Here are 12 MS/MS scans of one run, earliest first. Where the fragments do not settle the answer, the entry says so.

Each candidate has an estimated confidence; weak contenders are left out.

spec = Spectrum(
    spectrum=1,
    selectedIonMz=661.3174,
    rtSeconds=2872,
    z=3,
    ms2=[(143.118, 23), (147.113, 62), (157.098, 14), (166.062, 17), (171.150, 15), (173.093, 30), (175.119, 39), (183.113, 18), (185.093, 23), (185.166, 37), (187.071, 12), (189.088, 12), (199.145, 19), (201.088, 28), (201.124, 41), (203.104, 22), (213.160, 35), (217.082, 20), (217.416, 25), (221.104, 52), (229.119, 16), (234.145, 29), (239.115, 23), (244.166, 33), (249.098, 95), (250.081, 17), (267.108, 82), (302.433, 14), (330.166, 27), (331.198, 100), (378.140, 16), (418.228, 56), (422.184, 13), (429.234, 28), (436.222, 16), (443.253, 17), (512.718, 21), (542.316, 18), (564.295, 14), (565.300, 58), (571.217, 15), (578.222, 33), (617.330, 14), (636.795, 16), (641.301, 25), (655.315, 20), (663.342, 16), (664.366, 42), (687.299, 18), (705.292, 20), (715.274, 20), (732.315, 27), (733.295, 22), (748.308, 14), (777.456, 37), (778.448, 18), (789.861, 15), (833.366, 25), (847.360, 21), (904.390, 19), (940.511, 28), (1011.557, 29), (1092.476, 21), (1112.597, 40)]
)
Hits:
#1 EHEEAHHTAYLVFSPSK - 0.99
Interpreted peaks: 331.198 [y3+] | 249.098 [b2-H2O+] | 267.108 [b2+] | 147.113 [y1+] | 565.300 [y5+] | 418.228 [y4+] | 664.366 [y6+] | 1112.597 [y10+] | 185.166 [int LV-CO] | 777.456 [y7+] | 213.160 [int LV] | 578.222 [b5-H2O+] | 173.093 [int TA] | 1011.557 [y9+] | 234.145 [y2+] | 940.511 [y8+] | 201.088 [int EA] | 239.115 [a2+] | 185.093 [int SP] | 733.295 [b6+] | 512.718 [b9-H2O++] | 715.274 [b6-H2O+] | 655.315 [precursor-H2O+++] | 705.292 [a6+] | 378.140 [b3-H2O+] | 157.098 [y3-H2O++]

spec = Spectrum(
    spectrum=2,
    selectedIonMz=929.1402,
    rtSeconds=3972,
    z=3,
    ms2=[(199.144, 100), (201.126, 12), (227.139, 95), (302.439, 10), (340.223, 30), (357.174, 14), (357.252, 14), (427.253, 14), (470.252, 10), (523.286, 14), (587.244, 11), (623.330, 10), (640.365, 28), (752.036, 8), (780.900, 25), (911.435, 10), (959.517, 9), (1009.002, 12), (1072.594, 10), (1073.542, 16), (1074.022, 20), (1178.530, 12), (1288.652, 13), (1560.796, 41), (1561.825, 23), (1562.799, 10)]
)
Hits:
#1 (+26.02)-SLLSNVEGDNAVPMQHNNRPTQPLK - 0.40
Interpreted peaks: 199.144 [a2+] | 227.139 [b2+] | 1560.796 [y13+] | 340.223 [b3+] | 640.365 [b6+] | 780.900 [y13++] | 1073.542 [y19++] | 357.252 [y3+] | 523.286 [b5-H2O+] | 427.253 [b4+] | 1009.002 [y18++] | 623.330 [b6-NH3+]

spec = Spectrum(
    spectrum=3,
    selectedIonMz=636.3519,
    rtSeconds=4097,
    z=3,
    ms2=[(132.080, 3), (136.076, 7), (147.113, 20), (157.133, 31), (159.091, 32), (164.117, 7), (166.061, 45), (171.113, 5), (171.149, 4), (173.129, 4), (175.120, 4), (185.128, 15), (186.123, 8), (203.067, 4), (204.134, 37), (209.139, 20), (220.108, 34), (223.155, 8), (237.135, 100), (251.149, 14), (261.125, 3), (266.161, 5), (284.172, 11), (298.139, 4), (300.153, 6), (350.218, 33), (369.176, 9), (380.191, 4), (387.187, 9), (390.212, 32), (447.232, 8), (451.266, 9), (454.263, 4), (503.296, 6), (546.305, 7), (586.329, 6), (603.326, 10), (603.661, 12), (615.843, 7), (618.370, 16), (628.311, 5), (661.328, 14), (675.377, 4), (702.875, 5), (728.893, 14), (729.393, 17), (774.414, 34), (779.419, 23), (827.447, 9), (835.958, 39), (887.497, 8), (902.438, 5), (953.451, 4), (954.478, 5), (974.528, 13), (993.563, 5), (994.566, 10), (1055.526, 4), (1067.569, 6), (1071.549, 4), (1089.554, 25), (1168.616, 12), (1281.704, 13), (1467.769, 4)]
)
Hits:
#1 VHLTPEE(+14.02)KTAVNALWGK - 0.70
#2 VHLTPE(+14.02)EKTAVNALWGK - 0.10
#3 VHLTPEEK(+14.02)TAVNALWGK - 0.05
Localization is not certain.
Interpreted peaks, assuming the first: 237.135 [b2+] | 835.958 [y15++] | 204.134 [y2+] | 350.218 [b3+] | 159.091 [immonium W] | 390.212 [y3+] | 157.133 [int AL-CO] | 779.419 [y14++] | 147.113 [y1+] | 209.139 [a2+] | 729.393 [y13++ 13C] | 185.128 [int AL] | 728.893 [y13++] | 251.149 [int HL] | 603.661 [y16+++ 13C] | 603.326 [y16+++] | 451.266 [b4+] | 827.447 [y15-NH3++] | 223.155 [int HL-CO] | 186.123 [y2-H2O+] | 615.843 [y11++] | 503.296 [y4+] | 702.875 [b13++] | 171.113 [int AV]

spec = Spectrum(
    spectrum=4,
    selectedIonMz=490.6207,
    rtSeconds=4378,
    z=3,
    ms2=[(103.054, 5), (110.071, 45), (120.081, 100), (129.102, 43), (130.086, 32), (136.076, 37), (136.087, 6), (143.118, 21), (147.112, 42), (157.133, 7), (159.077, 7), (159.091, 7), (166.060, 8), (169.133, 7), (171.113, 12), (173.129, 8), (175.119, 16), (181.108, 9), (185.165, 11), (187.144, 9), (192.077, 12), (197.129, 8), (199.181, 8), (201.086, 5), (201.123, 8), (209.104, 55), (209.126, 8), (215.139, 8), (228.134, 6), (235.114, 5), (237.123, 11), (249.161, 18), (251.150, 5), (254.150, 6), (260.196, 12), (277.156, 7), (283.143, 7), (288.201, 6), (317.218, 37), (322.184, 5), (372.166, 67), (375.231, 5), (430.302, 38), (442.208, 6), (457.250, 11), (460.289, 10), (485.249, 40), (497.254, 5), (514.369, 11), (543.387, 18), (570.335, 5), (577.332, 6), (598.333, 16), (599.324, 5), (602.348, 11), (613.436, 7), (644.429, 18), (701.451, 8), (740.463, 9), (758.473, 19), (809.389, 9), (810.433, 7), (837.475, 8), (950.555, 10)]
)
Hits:
#1 AHYILNGGTLLGLK - 0.99
Interpreted peaks: 372.166 [b3+] | 209.104 [b2+] | 110.071 [immonium H] | 129.102 [y1-H2O+] | 147.112 [y1+] | 485.249 [b4+] | 430.302 [y4+] | 317.218 [y3+] | 136.076 [immonium Y] | 130.086 [y1-NH3+] | 143.118 [int LG-CO] | 758.473 [y8+] | 249.161 [int YI-CO] | 644.429 [y6+] | 543.387 [y5+] | 598.333 [b5+] | 260.196 [y2+] | 171.113 [int LG] | 187.144 [int TL-CO] | 809.389 [b8-NH3+] | 740.463 [y8-H2O+] | 181.108 [a2+] | 701.451 [y7+] | 215.139 [int TL] | 197.129 [int TL-H2O] | 277.156 [int YI] | 159.077 [int GT] | 228.134 [int LN] | 570.335 [a5+]

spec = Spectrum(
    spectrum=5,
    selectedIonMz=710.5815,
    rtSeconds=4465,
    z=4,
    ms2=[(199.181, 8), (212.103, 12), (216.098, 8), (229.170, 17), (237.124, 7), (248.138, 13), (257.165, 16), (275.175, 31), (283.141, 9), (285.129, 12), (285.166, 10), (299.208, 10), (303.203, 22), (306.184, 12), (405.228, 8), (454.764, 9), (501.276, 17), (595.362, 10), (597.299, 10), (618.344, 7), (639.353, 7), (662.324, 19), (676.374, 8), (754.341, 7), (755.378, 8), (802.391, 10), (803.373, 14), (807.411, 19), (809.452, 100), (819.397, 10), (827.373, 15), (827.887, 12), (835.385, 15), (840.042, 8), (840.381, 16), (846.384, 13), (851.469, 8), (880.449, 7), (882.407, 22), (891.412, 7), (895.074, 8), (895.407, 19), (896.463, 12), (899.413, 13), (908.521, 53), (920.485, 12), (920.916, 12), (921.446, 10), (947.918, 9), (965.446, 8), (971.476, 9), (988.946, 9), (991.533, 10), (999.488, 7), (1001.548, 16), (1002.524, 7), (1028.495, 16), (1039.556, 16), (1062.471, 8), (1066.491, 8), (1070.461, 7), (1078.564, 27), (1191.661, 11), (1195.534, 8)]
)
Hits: unknown

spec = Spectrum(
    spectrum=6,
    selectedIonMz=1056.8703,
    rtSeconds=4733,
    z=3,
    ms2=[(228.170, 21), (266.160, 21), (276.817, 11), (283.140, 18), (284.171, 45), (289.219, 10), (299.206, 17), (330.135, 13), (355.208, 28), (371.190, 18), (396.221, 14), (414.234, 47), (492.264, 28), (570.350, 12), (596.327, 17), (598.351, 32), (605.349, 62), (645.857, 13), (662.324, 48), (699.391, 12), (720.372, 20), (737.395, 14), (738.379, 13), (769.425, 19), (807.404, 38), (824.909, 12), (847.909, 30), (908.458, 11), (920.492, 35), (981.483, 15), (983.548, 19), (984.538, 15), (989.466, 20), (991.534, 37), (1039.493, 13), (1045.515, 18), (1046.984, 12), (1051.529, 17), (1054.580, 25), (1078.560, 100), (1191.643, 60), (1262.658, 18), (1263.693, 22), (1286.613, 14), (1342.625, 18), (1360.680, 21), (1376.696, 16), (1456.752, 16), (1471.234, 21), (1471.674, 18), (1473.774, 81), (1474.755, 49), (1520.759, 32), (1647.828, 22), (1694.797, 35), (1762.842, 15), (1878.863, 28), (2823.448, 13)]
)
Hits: none found

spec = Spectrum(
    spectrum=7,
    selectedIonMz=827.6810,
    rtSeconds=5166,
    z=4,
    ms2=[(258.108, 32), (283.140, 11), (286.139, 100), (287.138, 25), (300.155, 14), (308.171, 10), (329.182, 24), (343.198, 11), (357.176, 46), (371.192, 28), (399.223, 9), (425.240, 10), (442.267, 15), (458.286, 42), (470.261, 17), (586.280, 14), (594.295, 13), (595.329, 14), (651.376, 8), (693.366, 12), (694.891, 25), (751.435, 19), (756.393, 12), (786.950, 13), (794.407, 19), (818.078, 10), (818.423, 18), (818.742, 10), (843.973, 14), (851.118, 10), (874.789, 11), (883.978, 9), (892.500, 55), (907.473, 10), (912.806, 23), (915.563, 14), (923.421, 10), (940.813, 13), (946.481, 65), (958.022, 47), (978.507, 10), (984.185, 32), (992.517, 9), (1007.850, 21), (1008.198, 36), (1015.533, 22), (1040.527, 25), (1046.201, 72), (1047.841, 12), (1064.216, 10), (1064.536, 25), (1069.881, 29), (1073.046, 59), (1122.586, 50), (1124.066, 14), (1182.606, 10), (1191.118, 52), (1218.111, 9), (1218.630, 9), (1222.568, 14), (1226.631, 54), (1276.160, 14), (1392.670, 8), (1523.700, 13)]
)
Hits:
#1 VADALTNAVAHVDDMPNALSALSDLHAHK(+42.01)LR - 0.30
Interpreted peaks: 286.139 [b3+] | 357.176 [b4+] | 1008.198 [y28+++] | 258.108 [int ADA] | 371.192 [int ADAL] | 287.138 [int TNA] | 1064.536 [y19-H2O++] | 329.182 [a4+] | 818.423 [y22+++] | 470.261 [b5+] | 442.267 [a5+] | 300.155 [int DAL] | 1523.700 [b15+] | 756.393 [b8+] | 283.140 [int PNA] | 343.198 [int ALSA] | 308.171 [int VAH] | 1182.606 [y21-H2O++] | 1218.630 [y22-NH3++] | 1218.111 [y22-H2O++] | 883.978 [y16-H2O++] | 1392.670 [b14+]

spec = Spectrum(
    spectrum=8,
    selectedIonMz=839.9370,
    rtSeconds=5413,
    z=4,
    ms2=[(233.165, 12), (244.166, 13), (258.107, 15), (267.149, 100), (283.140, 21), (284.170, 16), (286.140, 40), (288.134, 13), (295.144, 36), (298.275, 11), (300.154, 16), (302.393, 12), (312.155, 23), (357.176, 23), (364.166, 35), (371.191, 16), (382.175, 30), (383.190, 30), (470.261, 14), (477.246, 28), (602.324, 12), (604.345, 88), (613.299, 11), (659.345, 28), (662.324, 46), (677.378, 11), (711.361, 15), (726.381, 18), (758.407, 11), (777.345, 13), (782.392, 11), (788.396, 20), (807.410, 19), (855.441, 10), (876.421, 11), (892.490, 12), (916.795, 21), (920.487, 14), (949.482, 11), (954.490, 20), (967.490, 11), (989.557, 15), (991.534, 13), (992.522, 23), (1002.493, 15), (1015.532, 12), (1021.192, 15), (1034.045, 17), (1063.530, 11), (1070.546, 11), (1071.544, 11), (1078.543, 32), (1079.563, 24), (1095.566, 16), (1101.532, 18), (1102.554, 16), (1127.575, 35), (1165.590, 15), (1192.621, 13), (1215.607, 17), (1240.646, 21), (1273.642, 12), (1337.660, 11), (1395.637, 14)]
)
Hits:
#1 FFSLLSGSLNSHGLELN(+0.98)ADILGTDKINSGAHK - 0.45
#2 FFSLLSGSLNSHGLELNADILGTDKINSGAHK picked at isotope +1 - 0.30
#3 FFSLLSGSLN(+0.98)SHGLELNADILGTDKINSGAHK - 0.05
Interpreted peaks, assuming the first: 267.149 [a2+] | 295.144 [b2+] | 364.166 [b3-H2O+] | 1127.575 [y11+] | 382.175 [b3+] | 477.246 [b4-H2O+] | 992.522 [y29+++] | 1240.646 [y12+] | 726.381 [y7+] | 1034.045 [y20++] | 300.154 [int GLE] | 1102.554 [y21++] | 284.170 [y2+] | 1002.493 [b19++] | 1273.642 [b12-NH3+] | 1071.544 [y10+ 13C] | 613.299 [y6+] | 677.378 [y13++] | 1070.546 [y10+]

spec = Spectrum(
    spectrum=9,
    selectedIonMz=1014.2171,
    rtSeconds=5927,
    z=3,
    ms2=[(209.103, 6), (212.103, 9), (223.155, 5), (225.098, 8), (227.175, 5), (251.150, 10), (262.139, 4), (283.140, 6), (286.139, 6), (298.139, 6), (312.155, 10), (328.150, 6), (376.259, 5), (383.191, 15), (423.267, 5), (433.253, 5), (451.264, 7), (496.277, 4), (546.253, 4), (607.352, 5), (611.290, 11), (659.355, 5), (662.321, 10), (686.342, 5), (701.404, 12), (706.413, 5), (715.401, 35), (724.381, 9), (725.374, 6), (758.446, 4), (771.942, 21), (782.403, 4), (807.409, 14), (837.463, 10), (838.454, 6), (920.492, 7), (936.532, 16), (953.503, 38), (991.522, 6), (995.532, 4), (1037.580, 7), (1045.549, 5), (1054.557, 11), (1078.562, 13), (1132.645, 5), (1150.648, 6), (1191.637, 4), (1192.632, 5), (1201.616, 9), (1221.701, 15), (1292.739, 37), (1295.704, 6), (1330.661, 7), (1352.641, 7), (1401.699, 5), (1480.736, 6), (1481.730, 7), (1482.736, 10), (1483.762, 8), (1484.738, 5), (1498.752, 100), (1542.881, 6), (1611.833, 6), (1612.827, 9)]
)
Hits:
#1 LLSHC(+57.02)LLVTLAAHLPAEFTPAVH(+15.99)ASLDK - 0.70
Interpreted peaks: 1498.752 [y14+] | 953.503 [y9+] | 1292.739 [b12+] | 715.401 [b13++] | 771.942 [b14++] | 936.532 [b8+] | 1221.701 [b11+] | 1054.557 [y10+] | 611.290 [b5+] | 1482.736 [y14-NH3+ 13C] | 837.463 [b7+] | 251.150 [int HL] | 724.381 [b6+] | 1201.616 [y11+] | 1612.827 [y15+ 13C] | 225.098 [int SH] | 1037.580 [b9+] | 1481.730 [y14-NH3+] | 451.264 [b4+] | 1330.661 [y12+] | 1611.833 [y15+] | 209.103 [int AH] | 1480.736 [y14-H2O+] | 298.139 [int PAE] | 1542.881 [b14+] | 686.342 [y6+] | 227.175 [b2+] | 223.155 [int HL-CO] | 1401.699 [y13+] | 1132.645 [b10-H2O+] | 433.253 [b4-H2O+] | 423.267 [a4+] | 262.139 [y2+] | 546.253 [int PAEFT]

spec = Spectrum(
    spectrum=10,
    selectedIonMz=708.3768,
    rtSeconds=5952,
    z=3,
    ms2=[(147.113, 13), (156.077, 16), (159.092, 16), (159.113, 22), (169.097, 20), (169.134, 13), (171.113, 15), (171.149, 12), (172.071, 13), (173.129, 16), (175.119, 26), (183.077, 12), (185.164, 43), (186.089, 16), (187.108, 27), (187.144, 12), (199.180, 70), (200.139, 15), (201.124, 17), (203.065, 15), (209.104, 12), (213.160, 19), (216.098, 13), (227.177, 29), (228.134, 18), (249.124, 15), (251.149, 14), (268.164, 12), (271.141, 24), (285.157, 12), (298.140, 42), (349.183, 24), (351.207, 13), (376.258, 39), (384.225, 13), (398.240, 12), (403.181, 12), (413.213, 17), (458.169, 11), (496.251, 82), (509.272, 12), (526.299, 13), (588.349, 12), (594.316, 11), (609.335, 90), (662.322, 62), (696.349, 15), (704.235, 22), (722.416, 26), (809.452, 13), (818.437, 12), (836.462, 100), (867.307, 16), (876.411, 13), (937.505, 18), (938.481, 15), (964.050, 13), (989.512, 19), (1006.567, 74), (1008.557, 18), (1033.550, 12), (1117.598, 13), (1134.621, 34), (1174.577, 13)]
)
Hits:
#1 DSLSRTTN(+0.98)IQGINLLFSSR - 0.90
Interpreted peaks: 836.462 [y7+] | 609.335 [y5+] | 496.251 [y4+] | 1006.567 [y9+] | 199.180 [int LL-CO] | 298.140 [b3-H2O+] | 1134.621 [y10+] | 227.177 [int LL] | 722.416 [y6+] | 175.119 [y1+] | 271.141 [b5-H2O++] | 349.183 [y3+] | 228.134 [int IN] | 201.124 [int SL] | 413.213 [int QGIN] | 173.129 [int SL-CO] | 186.089 [int QG] | 200.139 [int IN-CO] | 171.113 [int GI] | 203.065 [b2+] | 1117.598 [y10-NH3+] | 1174.577 [b11+] | 876.411 [b8+] | 403.181 [b4+] | 285.157 [int GIN] | 398.240 [int GINL]

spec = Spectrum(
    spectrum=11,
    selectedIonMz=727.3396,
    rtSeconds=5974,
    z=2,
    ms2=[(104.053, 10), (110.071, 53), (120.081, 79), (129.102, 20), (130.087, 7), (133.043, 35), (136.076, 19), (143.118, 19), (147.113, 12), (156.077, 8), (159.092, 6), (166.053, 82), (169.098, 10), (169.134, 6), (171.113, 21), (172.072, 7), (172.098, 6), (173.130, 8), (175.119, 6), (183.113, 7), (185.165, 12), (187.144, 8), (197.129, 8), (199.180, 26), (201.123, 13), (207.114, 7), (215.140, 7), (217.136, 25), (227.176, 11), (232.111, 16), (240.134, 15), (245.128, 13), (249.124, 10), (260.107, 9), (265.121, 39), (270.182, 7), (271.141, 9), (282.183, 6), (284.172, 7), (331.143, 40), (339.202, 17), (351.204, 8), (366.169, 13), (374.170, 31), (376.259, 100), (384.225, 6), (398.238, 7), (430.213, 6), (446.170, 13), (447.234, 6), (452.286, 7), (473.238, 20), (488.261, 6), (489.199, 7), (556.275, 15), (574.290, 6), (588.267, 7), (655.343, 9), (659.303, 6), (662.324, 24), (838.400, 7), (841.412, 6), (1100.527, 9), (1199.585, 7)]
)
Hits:
#1 GIC(+57.02)VADPFEVTVM(+15.99) - 0.99
Interpreted peaks: 166.053 [y1+] | 120.081 [immonium F] | 331.143 [b3+] | 265.121 [y2+] | 133.043 [immonium C(cam)] | 374.170 [int PFE] | 171.113 [b2+] | 473.238 [int PFEV] | 143.118 [a2+] | 201.123 [y2-CH4SO+] | 366.169 [y3+] | 446.170 [int C(+57.02)VAD] | 104.053 [immonium M] | 838.400 [y7+] | 489.199 [int DPFE] | 430.213 [b4+] | 574.290 [int PFEVT]

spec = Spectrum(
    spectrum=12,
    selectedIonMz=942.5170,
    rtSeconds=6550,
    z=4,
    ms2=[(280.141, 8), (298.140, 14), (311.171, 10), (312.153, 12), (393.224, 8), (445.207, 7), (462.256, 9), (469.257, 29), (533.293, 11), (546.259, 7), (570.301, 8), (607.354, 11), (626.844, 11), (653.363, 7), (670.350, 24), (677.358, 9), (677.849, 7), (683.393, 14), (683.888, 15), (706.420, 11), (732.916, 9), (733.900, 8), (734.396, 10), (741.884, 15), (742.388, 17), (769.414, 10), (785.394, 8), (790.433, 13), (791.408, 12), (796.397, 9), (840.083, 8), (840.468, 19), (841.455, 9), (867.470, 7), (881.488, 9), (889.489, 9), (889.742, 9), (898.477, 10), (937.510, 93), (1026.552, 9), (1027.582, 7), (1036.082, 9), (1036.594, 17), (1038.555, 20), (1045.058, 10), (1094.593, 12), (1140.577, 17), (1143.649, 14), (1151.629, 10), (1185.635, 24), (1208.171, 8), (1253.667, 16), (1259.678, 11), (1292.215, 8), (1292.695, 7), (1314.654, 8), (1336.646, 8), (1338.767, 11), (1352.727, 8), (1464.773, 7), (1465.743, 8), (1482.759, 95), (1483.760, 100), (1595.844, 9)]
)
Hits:
#1 VDPVNFKLLSHCLLVTLAAHLPAEFTPAVHASLDK - 0.90
Interpreted peaks: 1483.760 [y14+ 13C] | 1482.759 [y14+] | 937.510 [y9+] | 469.257 [y9++] | 670.350 [y6+] | 1185.635 [y11+] | 1038.555 [y10+] | 840.468 [y8+] | 742.388 [y14++ 13C] | 741.884 [y14++] | 298.140 [int PAE] | 790.433 [b14++] | 1094.593 [y21++] | 312.153 [b3+] | 533.293 [y5+] | 769.414 [y7+] | 311.171 [int PVN] | 734.396 [b13++ 13C] | 1045.058 [y20++] | 881.488 [b16-H2O++] | 462.256 [y4+] | 1595.844 [y15+] | 677.358 [b12++] | 733.900 [b13++] | 1465.743 [y14-NH3+] | 393.224 [int LAAH] | 1336.646 [b12-NH3+] | 280.141 [int AAH] | 1314.654 [y12+] | 1464.773 [y14-H2O+] | 546.259 [int PAEFT] | 445.207 [int PAEF]

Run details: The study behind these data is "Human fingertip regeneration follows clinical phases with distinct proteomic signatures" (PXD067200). The sample was taken from Homo sapiens. Recorded for this sample: material: wound fluid; clinical group: fingertip amputation wound; treatment: silicone finger cap. Proteins were subjected to digestion with trypsin. Instrument = Q Exactive HF.